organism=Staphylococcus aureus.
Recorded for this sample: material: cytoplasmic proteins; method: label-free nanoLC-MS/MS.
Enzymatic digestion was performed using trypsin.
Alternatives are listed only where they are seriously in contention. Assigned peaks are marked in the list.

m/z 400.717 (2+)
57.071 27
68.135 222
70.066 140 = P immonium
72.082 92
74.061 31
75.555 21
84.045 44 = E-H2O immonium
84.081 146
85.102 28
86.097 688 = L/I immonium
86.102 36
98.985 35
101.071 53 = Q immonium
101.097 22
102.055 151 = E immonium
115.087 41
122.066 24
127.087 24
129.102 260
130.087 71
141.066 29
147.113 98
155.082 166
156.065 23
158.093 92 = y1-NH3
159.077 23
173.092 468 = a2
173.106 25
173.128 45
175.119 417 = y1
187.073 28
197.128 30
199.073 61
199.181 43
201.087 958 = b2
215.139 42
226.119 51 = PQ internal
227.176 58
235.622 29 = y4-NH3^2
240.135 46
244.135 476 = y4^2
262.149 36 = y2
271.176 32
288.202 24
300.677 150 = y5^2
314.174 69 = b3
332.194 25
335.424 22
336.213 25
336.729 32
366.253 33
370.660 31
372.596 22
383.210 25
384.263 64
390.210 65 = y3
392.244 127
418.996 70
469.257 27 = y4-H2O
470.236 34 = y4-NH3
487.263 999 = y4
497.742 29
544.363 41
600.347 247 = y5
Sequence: AELPQSR
ID confidence: firm
Lower-ranked matches: nothing close
Mods: none | Elemental formula: C33H57N11O12 | Theoretical neutral mass: 799.4188 Da | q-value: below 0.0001